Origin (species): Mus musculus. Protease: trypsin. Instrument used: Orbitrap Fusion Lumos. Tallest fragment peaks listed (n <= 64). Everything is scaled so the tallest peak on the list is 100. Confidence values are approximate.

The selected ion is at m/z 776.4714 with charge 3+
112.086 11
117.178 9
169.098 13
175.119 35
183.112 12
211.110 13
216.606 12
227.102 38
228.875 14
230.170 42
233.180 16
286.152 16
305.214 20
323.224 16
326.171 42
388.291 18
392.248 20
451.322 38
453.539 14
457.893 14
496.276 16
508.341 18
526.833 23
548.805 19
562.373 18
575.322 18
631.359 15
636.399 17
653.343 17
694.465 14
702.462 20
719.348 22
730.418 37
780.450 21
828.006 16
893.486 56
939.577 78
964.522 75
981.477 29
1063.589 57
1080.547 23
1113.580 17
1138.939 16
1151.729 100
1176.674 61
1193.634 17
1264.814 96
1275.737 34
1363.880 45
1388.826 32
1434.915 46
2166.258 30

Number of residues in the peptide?
A total of 16 residues.

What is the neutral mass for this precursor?
That works out to 2326.392 Da: (m/z − 1.00728) × 3.

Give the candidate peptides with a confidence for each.
[+304.2071]-SK[+304.2071]DIVLVAYGVLGTQR - 99%

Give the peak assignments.
b5: 1151.729
b6: 1264.814
b3: 939.577
y9: 964.522
y11: 1176.674
y10: 1063.589
y8: 893.486
b8: 1434.915
b7: 1363.880
y7: 730.418
y1: 175.119
y12: 1275.737
y13: 1388.826
b4 2+: 526.833
b1: 392.248
cleaved tag: 305.214
b10 2+: 828.006
y2-NH3: 286.152
imm R-NH3: 112.086

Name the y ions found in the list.
y1, y7, y8, y9, y10, y11, y12 and y13.

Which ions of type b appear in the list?
b1, b3, b4, b5, b6, b7, b8 and b10.

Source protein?
Aldo-keto reductase family 1 member C21 (Akr1c21, Q91WR5), residues 208 to 223.

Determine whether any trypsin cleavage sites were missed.
After K2; 1 in total.